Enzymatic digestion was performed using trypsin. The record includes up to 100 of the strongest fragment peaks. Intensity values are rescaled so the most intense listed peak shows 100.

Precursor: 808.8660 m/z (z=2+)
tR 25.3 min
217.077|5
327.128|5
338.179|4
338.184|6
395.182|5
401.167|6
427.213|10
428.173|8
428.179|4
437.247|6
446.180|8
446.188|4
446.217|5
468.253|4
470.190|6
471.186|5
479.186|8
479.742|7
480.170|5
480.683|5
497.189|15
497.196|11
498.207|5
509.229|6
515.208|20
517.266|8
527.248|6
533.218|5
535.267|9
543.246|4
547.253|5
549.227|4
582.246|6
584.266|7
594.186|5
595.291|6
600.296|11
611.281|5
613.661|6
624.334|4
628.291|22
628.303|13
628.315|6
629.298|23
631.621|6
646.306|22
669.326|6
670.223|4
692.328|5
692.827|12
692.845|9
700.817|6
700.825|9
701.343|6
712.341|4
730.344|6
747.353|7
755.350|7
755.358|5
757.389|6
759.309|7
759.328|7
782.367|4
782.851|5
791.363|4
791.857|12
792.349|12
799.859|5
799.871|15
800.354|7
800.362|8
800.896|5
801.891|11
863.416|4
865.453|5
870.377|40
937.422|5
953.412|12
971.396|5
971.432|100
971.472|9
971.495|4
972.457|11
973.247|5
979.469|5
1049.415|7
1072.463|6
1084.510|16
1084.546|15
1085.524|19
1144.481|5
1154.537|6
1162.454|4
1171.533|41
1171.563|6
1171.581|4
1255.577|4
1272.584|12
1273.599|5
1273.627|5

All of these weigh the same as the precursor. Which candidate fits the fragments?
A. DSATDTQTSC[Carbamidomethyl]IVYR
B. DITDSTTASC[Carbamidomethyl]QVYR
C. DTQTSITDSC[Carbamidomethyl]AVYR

C, DTQTSITDSC[Carbamidomethyl]AVYR.

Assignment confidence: 0.99
Peaks accounted for:
  327.13 b3-H2O
  338.18 y2
  428.18 b4-H2O
  437.25 y3
  446.19 b4
  515.21 b5-H2O
  533.22 b5
  628.29 b6-H2O
  646.31 b6
  692.33 y12-NH3 2+
  700.83 y12 2+
  747.35 b7
  755.35 y6
  799.86 precursor-H2O 2+
  800.35 precursor-NH3 2+
  800.36 precursor-H2O 2+ isotope
  870.38 y7
  953.41 y8-H2O
  971.43 y8
  1084.51 y9
  1154.54 y10-NH3
  1162.45 b11-H2O
  1171.53 y10
  1255.58 y11-NH3
  1272.58 y11